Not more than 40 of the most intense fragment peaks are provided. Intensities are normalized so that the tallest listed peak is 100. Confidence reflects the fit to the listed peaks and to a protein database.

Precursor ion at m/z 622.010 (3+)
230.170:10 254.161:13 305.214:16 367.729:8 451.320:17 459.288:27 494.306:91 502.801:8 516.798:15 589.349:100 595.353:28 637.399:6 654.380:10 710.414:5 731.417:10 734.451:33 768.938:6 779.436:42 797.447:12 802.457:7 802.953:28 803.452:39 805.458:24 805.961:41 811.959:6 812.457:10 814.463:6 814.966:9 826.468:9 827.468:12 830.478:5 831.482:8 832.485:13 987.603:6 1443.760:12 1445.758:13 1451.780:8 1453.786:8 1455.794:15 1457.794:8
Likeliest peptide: [+304.2071]-PGPPGS[+79.9663]PRPWK[+304.2071]
Confidence in the match: 99%
Modifications: a TMTpro tag on the N-terminus, phosphorylation on S6 and a TMTpro tag on K11; Formula: C71[13C]14H133N18[15N]4O22P; Monoisotopic mass: 1863.0053 Da; Bond coverage: 6 of 10; Measured neutral mass: 1863.008 Da; Order taken from the database: P1-G2, P3-G5, P7-R8
Fragment ions: 254.161 = int(PR), 305.214 = tag ion, 367.729 = y3(2+), 451.320 = y1, 459.288 = b2, 494.306 = y5(2+), 516.798 = b8-98(2+), 589.349 = p-98(3+), 637.399 = y2, 654.380 = y9-98(2+), 710.414 = b5, 734.451 = y3, 779.436 = b6-98, 987.603 = y5

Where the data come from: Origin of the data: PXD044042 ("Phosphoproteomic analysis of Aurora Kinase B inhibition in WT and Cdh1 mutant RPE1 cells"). The sample under study is from Homo sapiens. Experimental condition: strain: RPE1; material: cells; tmt mix: wild type and Cdh1 mutant, barasertib and untreated. The peptides result from digestion with trypsin. The spectra come from Orbitrap Eclipse, and fragmentation was by HCD.